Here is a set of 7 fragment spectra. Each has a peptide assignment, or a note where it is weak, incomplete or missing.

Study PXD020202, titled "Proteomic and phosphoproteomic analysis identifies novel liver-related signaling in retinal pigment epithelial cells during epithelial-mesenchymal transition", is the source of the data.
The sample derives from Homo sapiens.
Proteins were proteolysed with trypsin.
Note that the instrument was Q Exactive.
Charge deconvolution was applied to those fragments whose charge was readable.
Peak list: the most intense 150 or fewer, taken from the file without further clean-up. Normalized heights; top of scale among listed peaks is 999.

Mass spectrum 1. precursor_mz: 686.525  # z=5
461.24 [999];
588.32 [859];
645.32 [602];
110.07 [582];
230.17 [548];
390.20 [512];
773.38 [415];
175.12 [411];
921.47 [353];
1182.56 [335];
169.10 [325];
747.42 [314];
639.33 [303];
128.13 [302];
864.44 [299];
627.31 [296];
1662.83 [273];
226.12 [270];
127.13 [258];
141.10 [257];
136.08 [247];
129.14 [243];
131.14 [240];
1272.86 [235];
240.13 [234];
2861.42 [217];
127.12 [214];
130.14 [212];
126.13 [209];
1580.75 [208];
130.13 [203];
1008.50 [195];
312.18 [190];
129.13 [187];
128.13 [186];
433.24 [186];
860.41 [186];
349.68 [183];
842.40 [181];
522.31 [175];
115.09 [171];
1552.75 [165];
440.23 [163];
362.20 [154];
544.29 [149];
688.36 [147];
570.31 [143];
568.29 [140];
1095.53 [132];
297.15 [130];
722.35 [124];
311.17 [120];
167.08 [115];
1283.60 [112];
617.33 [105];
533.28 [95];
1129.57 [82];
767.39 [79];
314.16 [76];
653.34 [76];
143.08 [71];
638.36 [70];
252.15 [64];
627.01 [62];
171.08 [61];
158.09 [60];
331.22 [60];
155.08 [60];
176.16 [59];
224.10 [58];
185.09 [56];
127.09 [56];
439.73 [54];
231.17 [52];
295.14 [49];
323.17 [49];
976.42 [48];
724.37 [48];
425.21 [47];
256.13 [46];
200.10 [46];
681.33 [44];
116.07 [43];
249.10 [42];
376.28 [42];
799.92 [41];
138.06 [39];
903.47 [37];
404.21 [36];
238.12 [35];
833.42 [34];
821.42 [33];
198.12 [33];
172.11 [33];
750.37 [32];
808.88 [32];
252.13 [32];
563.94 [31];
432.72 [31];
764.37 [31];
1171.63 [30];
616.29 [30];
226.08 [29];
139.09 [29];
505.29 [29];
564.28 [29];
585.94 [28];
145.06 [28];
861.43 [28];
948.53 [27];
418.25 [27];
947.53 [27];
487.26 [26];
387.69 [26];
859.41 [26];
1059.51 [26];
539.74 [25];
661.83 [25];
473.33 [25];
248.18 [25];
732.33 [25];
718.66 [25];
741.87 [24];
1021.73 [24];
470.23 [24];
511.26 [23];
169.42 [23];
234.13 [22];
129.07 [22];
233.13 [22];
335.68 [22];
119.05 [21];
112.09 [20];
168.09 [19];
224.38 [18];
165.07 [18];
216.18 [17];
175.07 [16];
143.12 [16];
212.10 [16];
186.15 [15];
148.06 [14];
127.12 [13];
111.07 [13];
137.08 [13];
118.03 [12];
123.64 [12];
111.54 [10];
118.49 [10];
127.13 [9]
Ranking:
1. (tmt)-C(cam)APSAGSPAAAVGRES(ph)PGAAATSSSGPQAQQHR: very likely, 85%
2. (tmt)-C(cam)APSAGS(ph)PAAAVGRESPGAAATSSSGPQAQQHR: long shot, 10%
Same sequence; the site is what is uncertain.
Monoisotopic mass: 3427.5891 Da
Species: Homo sapiens
Observed mass: 3427.589 Da
Assignments under the best match:
imm(H) 110.07
imm(H)+i 111.07
imm(R-NH3) 112.09
int(AA-CO) 115.09
reporter 126.13
int(PG-CO) 127.09
reporter 127.12
reporter 127.12
reporter 127.13
reporter 127.13
reporter 128.13
reporter 128.13
int(AG) 129.07
reporter 129.13
reporter 129.14
reporter 130.13
reporter 130.14
reporter 131.14
int(AP-CO) 141.10
int(AA) 143.08
int(GS) 145.06
int(PG) 155.08
y1-NH3 158.09
int(PS-H2O) 167.08
int(PS-H2O)+i 168.09
int(AP) 169.10
int(QA-CO) 172.11
int(SS) 175.07
y1 175.12
int(PS) 185.09
int(PQ-CO) 198.12
int(QA) 200.10
int(PQ) 226.12
tag ion 230.17
tag ion+i 231.17
int(APS-H2O) 238.12
int(PAA) 240.13
int(APS) 256.13
int(PQA) 297.15
int(PAAA) 311.17
y2 312.18
a1 362.20
b1 390.20
int(PQAQ) 425.21
y7(2+) 432.72
a2 433.24
y3 440.23
b2 461.24
y4 568.29
a4 617.33
b4-H2O 627.31
y5 639.33
b4 645.32
y6-NH3 750.37
y6 767.39
b6 773.38
b7-H2O 842.40
b7 860.41
y7 864.44
y8 921.47
y9 1008.50
y10 1095.53
y11 1182.56
y12 1283.60

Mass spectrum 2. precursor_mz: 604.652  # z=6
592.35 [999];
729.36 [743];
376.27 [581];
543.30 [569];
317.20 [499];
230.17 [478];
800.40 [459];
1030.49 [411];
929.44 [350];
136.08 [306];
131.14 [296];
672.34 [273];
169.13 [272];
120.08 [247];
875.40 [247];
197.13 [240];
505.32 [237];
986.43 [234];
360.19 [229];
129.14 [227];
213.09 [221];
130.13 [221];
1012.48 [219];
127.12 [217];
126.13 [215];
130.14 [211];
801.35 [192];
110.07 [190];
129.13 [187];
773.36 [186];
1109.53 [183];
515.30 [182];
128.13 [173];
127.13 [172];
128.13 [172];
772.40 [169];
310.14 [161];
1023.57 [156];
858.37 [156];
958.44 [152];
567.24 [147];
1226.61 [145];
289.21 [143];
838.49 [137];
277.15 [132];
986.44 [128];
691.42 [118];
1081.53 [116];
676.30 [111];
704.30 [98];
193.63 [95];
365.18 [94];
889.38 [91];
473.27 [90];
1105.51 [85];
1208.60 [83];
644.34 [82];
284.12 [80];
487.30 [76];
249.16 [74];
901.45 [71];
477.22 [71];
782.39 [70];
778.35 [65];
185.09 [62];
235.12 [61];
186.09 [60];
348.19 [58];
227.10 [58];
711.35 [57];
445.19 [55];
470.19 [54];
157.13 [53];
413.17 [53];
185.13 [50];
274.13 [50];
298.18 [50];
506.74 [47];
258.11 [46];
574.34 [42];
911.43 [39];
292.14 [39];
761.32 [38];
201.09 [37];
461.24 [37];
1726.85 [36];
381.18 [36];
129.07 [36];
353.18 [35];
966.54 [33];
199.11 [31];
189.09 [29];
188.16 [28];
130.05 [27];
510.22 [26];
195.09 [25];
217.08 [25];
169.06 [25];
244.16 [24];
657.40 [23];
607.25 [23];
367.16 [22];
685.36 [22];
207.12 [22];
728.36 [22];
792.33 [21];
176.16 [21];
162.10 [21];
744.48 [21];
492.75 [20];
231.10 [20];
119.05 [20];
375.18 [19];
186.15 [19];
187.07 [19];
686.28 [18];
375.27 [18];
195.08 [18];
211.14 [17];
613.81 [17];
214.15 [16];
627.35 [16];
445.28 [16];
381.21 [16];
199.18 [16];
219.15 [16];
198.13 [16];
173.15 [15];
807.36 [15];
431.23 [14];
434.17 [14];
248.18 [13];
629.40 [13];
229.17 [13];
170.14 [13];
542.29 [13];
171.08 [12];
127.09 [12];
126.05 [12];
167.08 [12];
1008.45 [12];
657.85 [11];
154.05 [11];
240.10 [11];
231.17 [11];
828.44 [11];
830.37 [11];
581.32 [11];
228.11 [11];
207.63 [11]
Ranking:
1. (tmt)-SPEEGAETPVYLALLPPDAEGPHGQFVSEK(tmt): near certain, 99%
Monoisotopic mass: 3621.8608 Da
Species: Homo sapiens
Observed mass: 3621.868 Da
Assignments:
imm(H) 110.07
imm(F) 120.08
reporter 126.13
reporter 127.12
reporter 127.13
reporter 128.13
reporter 128.13
int(GA) 129.07
reporter 129.13
reporter 129.14
reporter 130.13
reporter 130.14
reporter 131.14
imm(Y) 136.08
int(LA-CO) 157.13
int(EG-H2O) 169.06
int(PV-CO) 169.13
int(PV-CO)+i 170.14
int(PD-CO) 185.09
int(LA) 185.13
int(GQ) 186.09
int(EG) 187.07
int(SE-CO) 189.09
int(HG) 195.09
int(PV) 197.13
int(PV)+i 198.13
int(TP) 199.11
int(AE) 201.09
int(PH-CO) 207.12
int(LP) 211.14
int(PD) 213.09
int(SE) 217.08
int(PE) 227.10
int(PE)+i 228.11
tag ion 230.17
int(ET) 231.10
tag ion+i 231.17
int(PH) 235.12
int(EGA-H2O) 240.10
y2-H2O(2+) 244.16
int(YL-CO) 249.16
int(EGA) 258.11
int(YL) 277.15
int(PDA) 284.12
a1 289.21
int(GPH) 292.14
int(TPV) 298.18
int(PPD) 310.14
b1 317.20
int(YLA) 348.19
int(PVY) 360.19
y1 376.27
int(PPDA) 381.18
int(PEEG) 413.17
int(TPVY) 461.24
int(PDAEG) 470.19
int(PVYL) 473.27
y2-H2O 487.30
y2 505.32
int(PPDAE) 510.22
a3 515.30
b3 543.30
int(PPDAEG) 567.24
y3-H2O 574.34
y3 592.35
a4 644.34
int(PVYLAL) 657.40
y10(2+) 657.85
b4 672.34
y4 691.42
b5-H2O 711.35
b5 729.36
a6 772.40
b6-H2O 782.39
b6 800.40
y5 838.49
a7 901.45
b7-H2O 911.43
b7 929.44
y6 966.54
b8-H2O 1012.48
y7 1023.57
b8 1030.49
b9-H2O 1109.53
b10-H2O 1208.60
b10 1226.61
y14 1726.85

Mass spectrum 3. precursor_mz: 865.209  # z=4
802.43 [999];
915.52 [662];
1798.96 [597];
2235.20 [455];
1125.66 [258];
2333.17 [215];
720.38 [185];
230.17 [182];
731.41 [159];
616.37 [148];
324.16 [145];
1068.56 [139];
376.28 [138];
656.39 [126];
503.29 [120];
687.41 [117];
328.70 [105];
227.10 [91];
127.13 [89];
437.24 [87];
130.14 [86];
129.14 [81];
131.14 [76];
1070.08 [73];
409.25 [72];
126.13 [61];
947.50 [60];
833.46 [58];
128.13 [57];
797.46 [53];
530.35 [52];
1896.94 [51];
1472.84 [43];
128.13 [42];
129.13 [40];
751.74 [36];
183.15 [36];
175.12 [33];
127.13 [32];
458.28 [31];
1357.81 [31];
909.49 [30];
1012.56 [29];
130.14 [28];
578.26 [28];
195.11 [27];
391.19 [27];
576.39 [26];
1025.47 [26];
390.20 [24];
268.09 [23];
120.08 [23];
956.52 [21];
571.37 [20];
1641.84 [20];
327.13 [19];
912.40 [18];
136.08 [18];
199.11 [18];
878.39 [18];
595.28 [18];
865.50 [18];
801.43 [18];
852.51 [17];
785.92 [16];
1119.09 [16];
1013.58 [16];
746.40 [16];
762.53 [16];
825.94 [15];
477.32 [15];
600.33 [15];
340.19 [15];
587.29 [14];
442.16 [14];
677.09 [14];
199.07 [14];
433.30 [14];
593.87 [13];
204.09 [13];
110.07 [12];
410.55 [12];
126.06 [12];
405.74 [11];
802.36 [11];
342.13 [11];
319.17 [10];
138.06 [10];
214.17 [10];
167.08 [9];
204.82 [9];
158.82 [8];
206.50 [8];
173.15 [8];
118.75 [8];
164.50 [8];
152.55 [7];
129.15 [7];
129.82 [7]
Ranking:
1. (tmt)-C(cam)LLADLPLPPELPGGDDLSK(tmt)S(ph)PEEK(tmt): likely, 75%
2. (tmt)-C(cam)LLADLPLPPELPGGDDLS(ph)K(tmt)SPEEK(tmt): long shot, 20%
Same sequence; the site is what is uncertain.
Species: Homo sapiens
Observed mass: 3456.807 Da
Assignments under the best match:
reporter 126.13
reporter 127.13
reporter 127.13
reporter 128.13
reporter 128.13
reporter 129.13
reporter 129.14
reporter 130.14
reporter 130.14
reporter 131.14
int(PP) 195.11
int(PE-CO) 199.11
int(PE) 227.10
tag ion 230.17
int(PPE) 324.16
int(PGGD) 327.13
int(PEL) 340.19
y1 376.28
b1 390.20
int(LPPE) 437.24
int(PGGDD) 442.16
b2 503.29
b3 616.37
b4 687.41
y4 731.41
b5 802.43
b6 915.52
y14-H3PO4(2+) 956.52
b8 1125.66
y8-H3PO4 1357.81
y9-H3PO4 1472.84
y13-H3PO4 1798.96
y13 1896.94
y17-H3PO4 2235.20
y17 2333.17

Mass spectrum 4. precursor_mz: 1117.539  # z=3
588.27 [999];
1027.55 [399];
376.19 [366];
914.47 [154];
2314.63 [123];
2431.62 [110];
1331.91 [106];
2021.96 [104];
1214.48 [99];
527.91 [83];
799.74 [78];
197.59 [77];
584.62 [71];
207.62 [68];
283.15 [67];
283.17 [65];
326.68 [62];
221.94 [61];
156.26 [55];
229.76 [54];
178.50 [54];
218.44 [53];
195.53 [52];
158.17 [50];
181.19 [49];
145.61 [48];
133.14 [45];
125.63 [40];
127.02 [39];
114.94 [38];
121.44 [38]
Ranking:
1. (tmt)-LC(cam)YFTLPFGESQVAIC(cam)DGNFTIPDNSR: toss-up, 60%
Observed mass: 3349.595 Da
Assignments:
y3 376.19
y5 588.27
b5 914.47
b6 1027.55

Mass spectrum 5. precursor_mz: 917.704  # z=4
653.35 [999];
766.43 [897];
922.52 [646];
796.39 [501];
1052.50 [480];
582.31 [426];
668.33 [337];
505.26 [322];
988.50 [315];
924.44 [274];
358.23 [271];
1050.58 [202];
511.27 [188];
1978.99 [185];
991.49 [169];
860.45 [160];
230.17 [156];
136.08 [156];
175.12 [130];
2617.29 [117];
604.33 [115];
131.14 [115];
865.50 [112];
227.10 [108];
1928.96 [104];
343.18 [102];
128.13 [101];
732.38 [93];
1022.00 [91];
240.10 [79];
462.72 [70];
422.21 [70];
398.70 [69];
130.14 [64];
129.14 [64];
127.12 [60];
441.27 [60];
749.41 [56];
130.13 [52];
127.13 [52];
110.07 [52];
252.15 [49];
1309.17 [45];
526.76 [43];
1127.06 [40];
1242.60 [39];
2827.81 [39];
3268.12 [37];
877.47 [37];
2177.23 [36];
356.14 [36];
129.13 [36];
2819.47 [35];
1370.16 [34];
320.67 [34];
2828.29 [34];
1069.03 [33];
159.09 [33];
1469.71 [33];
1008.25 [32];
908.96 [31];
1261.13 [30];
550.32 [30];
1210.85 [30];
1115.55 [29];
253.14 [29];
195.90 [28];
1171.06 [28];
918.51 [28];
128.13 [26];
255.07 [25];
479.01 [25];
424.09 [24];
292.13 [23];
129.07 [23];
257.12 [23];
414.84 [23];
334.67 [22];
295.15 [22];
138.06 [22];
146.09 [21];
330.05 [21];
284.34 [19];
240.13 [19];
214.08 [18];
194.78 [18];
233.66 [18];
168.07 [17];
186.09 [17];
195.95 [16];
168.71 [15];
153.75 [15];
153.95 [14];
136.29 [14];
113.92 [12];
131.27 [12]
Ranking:
1. (tmt)-QM(ox)YQQQPEEYK(tmt)DWSSGSAQGVIAAAQHR: near certain, 99%
Monoisotopic mass: 3666.7891 Da
Species: Homo sapiens
Observed mass: 3666.787 Da
Assignments:
imm(H) 110.07
reporter 127.12
reporter 127.13
reporter 128.13
reporter 128.13
reporter 129.13
reporter 129.14
reporter 130.13
reporter 130.14
reporter 131.14
imm(Y) 136.08
imm(W) 159.09
y1 175.12
int(QG) 186.09
int(PE) 227.10
tag ion 230.17
int(QQ) 257.12
int(YQ) 292.13
y2-NH3 295.15
int(PEE) 356.14
b1 358.23
b2-CH4SO 441.27
b2 505.26
y4 511.27
y5 582.31
b3-CH4SO 604.33
y6 653.35
b3 668.33
b4-CH4SO 732.38
y7-NH3 749.41
y7 766.43
b4 796.39
b5-CH4SO 860.45
y8 865.50
y9 922.52
b5 924.44
b6-CH4SO 988.50
int(PEEYK(tmt)D) 991.49
b12(2+) 1022.00
y10 1050.58
b6 1052.50
b12-CH4SO 1978.99

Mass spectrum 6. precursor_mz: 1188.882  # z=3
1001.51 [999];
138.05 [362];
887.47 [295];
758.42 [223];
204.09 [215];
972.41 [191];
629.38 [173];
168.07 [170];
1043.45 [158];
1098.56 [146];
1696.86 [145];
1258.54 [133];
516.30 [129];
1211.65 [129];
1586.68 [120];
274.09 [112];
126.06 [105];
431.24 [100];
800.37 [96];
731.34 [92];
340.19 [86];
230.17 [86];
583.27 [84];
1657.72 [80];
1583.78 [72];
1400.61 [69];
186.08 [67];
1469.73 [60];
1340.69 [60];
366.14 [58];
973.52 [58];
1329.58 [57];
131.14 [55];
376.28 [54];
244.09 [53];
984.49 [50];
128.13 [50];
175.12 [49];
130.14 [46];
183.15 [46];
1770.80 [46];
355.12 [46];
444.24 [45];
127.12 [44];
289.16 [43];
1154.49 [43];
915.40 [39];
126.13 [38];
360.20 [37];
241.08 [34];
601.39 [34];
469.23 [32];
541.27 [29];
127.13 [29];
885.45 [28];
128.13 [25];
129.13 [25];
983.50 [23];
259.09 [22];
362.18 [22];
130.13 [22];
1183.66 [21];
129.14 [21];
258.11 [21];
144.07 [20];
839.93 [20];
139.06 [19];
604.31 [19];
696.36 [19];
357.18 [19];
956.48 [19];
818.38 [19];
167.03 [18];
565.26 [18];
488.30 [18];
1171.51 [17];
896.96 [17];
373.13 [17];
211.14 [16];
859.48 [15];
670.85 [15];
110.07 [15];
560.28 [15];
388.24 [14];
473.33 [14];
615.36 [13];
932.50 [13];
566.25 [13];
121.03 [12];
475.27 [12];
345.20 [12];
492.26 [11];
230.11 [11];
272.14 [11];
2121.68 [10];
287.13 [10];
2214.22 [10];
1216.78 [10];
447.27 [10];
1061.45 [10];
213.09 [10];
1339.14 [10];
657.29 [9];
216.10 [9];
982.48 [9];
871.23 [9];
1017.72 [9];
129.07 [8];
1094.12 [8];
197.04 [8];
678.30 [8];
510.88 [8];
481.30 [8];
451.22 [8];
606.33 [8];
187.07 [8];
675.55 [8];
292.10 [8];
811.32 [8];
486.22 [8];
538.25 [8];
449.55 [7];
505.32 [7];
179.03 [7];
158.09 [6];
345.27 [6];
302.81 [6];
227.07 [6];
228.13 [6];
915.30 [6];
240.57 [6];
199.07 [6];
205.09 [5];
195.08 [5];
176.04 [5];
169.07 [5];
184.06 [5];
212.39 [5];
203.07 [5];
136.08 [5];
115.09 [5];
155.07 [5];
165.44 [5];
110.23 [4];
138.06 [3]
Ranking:
1. (tmt)-GTQIEENPLEENILAGEAASQAGDS(ph)GNEAANR: near certain, 99%
Monoisotopic mass: 3563.6216 Da
Species: Homo sapiens
Observed mass: 3563.624 Da
Assignments:
reporter 126.13
reporter 127.12
reporter 127.13
reporter 128.13
reporter 128.13
int(AG) 129.07
reporter 129.13
reporter 129.14
reporter 130.13
reporter 130.14
reporter 131.14
y1-NH3 158.09
y1 175.12
int(PL-CO) 183.15
int(GE) 187.07
int(PL) 211.14
int(SQ) 216.10
int(NI) 228.13
int(TQ) 230.11
tag ion 230.17
int(EE-H2O) 241.08
int(EN) 244.09
int(AGE) 258.11
int(EE) 259.09
y2-NH3 272.14
int(ASQ) 287.13
y2 289.16
int(PLE) 340.19
int(EEN-H2O) 355.12
int(ENI) 357.18
y3 360.20
int(EEN) 373.13
b2 388.24
y4 431.24
int(PLEE) 469.23
int(IEEN) 486.22
a3 488.30
b3 516.30
y5 560.28
int(PLEEN) 583.27
a4 601.39
b4 629.38
y6-NH3 657.29
int(PLEENI) 696.36
y7 731.34
b5 758.42
y8-H3PO4 800.37
a6 859.48
b6 887.47
y9-H3PO4 915.40
y10-H3PO4 972.41
a7 973.52
b7-H2O 983.50
b7-NH3 984.49
b7 1001.51
y11-H3PO4 1043.45
b8 1098.56
y12-H3PO4 1171.51
a9 1183.66
b9 1211.65
y13-H3PO4 1258.54
y14-H3PO4 1329.58
b10 1340.69
y15-H3PO4 1400.61
b11 1469.73
b12 1583.78
y17-H3PO4 1586.68
y18-H3PO4 1657.72
b13 1696.86
y19-H3PO4 1770.80

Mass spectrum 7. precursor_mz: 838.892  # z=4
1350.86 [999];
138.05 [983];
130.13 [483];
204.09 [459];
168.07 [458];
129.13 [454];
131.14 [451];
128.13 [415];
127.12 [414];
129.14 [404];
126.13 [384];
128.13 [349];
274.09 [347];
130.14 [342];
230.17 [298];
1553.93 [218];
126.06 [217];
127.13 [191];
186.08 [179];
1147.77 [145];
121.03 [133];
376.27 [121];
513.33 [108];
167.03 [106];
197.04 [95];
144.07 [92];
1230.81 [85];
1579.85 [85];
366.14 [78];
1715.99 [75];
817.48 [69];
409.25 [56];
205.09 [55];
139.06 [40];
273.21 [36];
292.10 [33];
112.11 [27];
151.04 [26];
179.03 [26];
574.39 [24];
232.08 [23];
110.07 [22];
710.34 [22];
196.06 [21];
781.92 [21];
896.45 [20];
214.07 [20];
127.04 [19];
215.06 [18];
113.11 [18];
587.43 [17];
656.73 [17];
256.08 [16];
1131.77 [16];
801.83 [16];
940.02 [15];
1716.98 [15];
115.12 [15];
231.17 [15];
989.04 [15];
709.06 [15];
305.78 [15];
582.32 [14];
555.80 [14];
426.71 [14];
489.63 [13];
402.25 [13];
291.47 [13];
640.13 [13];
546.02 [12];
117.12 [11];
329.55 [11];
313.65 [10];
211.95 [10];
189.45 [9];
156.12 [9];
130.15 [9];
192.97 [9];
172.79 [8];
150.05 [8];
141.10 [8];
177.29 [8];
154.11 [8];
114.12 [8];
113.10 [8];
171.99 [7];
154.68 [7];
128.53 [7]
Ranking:
1. (ac)-MTGDATS(ph)PEGETDK(tmt)NLANRVHS(ph)PHK(tmt): long shot, 30%
2. (ac)-MT(ph)GDATSPEGETDK(tmt)NLANRVHS(ph)PHK(tmt): long shot, 5%
3. (ac)-MTGDAT(ph)SPEGETDK(tmt)NLANRVHS(ph)PHK(tmt): long shot, 5%
Same sequence; the site is what is uncertain.
Observed mass: 3351.539 Da
Assignments under the best match:
imm(H) 110.07
reporter 126.13
reporter 127.12
reporter 127.13
reporter 128.13
reporter 128.13
reporter 129.13
reporter 129.14
reporter 130.13
reporter 130.14
reporter 130.15
reporter 131.14
tag ion 230.17
tag ion+i 231.17
y1 376.27
y2 513.33
y5-H2O 896.45